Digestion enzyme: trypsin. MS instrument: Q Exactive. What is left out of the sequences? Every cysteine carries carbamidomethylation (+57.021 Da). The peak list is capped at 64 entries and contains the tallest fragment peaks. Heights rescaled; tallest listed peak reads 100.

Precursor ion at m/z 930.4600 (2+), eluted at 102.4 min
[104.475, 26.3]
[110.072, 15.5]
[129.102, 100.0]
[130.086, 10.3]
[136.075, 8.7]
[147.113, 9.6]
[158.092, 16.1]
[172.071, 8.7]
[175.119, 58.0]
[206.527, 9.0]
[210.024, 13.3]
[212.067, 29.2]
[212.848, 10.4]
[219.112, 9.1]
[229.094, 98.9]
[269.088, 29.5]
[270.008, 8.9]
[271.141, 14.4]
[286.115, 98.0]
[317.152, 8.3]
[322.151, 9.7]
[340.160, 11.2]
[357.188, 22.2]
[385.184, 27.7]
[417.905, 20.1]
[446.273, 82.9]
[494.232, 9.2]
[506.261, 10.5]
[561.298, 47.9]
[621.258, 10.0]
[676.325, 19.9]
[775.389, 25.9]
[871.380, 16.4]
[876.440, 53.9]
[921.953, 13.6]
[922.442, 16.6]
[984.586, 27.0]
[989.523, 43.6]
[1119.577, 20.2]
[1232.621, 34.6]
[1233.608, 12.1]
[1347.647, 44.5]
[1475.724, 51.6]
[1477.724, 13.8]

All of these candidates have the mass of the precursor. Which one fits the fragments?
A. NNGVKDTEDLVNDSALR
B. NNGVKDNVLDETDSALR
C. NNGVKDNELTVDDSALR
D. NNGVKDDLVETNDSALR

The answer is C, NNGVKDNELTVDDSALR. Tally of matched b and y ions: 9 for A, 9 for B, 14 for C and 9 for D.

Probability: 0.99
Assignments: y_1-NH3 at 158.092 | internal NG at 172.071 | y_1 at 175.119 | b_2-NH3 at 212.067 | b_2 at 229.094 | b_3-NH3 at 269.088 | internal NGV at 271.141 | b_3 at 286.115 | a_4 at 357.188 | b_4 at 385.184 | y_4 at 446.273 | y_5 at 561.298 | y_6 at 676.325 | y_7 at 775.389 | b_8 at 871.380 | y_8 at 876.440 | prec-NH3++ at 921.953 | y_9 at 989.523 | y_11 at 1232.621 | y_12 at 1347.647 | y_13 at 1475.724